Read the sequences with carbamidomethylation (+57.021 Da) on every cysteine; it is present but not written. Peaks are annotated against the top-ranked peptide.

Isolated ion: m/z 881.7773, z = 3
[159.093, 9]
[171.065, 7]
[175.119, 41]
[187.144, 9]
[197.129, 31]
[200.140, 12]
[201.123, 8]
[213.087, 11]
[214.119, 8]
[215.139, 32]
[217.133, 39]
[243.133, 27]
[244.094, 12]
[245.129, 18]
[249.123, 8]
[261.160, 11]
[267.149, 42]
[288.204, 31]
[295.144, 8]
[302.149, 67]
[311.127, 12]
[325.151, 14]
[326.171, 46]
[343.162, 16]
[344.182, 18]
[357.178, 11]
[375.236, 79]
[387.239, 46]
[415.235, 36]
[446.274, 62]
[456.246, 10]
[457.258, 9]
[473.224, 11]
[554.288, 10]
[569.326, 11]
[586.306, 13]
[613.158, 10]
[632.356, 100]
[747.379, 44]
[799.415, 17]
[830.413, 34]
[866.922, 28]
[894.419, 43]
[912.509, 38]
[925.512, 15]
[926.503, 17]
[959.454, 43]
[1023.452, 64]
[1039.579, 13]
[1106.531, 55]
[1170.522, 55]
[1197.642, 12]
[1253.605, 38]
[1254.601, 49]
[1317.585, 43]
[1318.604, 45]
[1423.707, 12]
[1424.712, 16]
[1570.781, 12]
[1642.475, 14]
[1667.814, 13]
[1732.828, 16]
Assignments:
| m/z | ion |
|---|---|
| 632.356 | y5 |
| 375.236 | y3 |
| 302.149 | internal PFG |
| 1023.452 | y8 |
| 446.274 | y4 |
| 1170.522 | y9 |
| 1106.531 | y9-CH4SO |
| 326.171 | b3-H2O |
| 747.379 | y6 |
| 894.419 | y7 |
| 959.454 | y8-CH4SO |
| 1317.585 | y10 |
| 267.149 | internal FF-CO |
| 175.119 | y1 |
| 217.133 | internal PF-CO |
| 912.509 | b8 |
| 415.235 | internal LPFG |
| 830.413 | y7-CH4SO |
| 215.139 | b2 |
| 197.129 | b2-H2O |
| 288.204 | y2 |
| 243.133 | internal EL |
| 245.129 | internal PF |
| 344.182 | b3 |
| 799.415 | b7 |
| 1424.712 | y12-CH4SO isotope |
| 343.162 | internal EVN |
| 325.151 | internal EVN-H2O |
| 1667.814 | y14-CH4SO |
| 586.306 | b5 |
| 1423.707 | y12-CH4SO |
| 473.224 | internal TELE |
| 261.160 | internal IF |
| 456.246 | internal LEVN |
| 187.144 | a2 |
| 159.093 | imm(W) |
| 457.258 | b4 |
| 295.144 | internal FF |
| 201.123 | internal SL |
| 214.119 | internal VN |
Rank 1: LTELEVNLPFGIFFEM[+15.9949]DWASLR
Certainty: firm
Close rivals: none
Formula: C124H183N27O35S; Monoisotopic mass: 2642.3091 Da; Matched intensity: 76%; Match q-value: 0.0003; Source protein: Ribulose bisphosphate carboxylase large chain (rbcL, A0T0N6); Residues whose order the peaks leave open: L1-T2, V6-N7, P9-I12

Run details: Sample conditions: organism: Thalassiosira pseudonana; strain: CCMP1335; material: whole cells; treatment: cobalt added (no zinc); time: log phase; medium: EDTA-buffered trace metal seawater medium. Proteins were digested with trypsin. Source instrument: Q Exactive.